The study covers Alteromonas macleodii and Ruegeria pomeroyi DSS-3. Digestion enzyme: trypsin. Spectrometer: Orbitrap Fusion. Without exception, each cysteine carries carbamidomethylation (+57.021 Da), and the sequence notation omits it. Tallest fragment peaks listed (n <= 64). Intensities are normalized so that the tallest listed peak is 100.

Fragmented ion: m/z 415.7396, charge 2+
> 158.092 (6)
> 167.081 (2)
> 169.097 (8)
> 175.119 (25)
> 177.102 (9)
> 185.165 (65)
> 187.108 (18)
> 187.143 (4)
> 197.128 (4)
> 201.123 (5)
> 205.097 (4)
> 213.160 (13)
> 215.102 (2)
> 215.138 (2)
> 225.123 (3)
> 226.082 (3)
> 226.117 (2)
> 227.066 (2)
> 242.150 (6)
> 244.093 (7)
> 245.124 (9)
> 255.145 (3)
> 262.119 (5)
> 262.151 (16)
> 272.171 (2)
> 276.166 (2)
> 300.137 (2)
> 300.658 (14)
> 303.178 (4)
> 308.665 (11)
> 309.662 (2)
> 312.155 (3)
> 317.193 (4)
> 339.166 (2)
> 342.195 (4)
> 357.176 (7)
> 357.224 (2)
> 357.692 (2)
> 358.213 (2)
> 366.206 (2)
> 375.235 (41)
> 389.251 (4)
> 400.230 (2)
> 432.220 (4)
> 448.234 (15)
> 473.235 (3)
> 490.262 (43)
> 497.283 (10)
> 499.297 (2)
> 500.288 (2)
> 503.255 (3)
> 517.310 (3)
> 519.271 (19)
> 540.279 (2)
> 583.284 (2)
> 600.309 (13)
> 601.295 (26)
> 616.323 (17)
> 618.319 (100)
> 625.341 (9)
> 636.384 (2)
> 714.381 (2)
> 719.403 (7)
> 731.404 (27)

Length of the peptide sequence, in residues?
7 residues.

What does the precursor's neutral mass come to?
With 1.00728 as the proton mass, (m/z − 1.00728) × 2 = 829.465 Da.

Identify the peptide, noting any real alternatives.
1) VLQDISR	99%

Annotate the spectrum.
- 158.092: y1-NH3+
- 175.119: y1+
- 185.165: a2+
- 201.123: int(IS)
- 213.160: b2+
- 242.150: int(LQ)
- 244.093: int(QD)
- 245.124: y2-NH3+
- 262.151: y2+
- 300.658: y5-H2O++
- 309.662: y5++
- 357.176: int(LQD)
- 357.224: y3-H2O+
- 357.692: y6-NH3++
- 366.206: y6++
- 375.235: y3+
- 473.235: y4-NH3+
- 490.262: y4+
- 600.309: y5-H2O+
- 601.295: y5-NH3+
- 618.319: y5+
- 714.381: y6-NH3+
- 731.404: y6+
Probable second peptide in the scan: GFGAPQPR [z=2] - b2+ 205.097, b3+ 262.119, y2+ 272.171, y3+ 400.230, y4+ 497.283, y6+ 625.341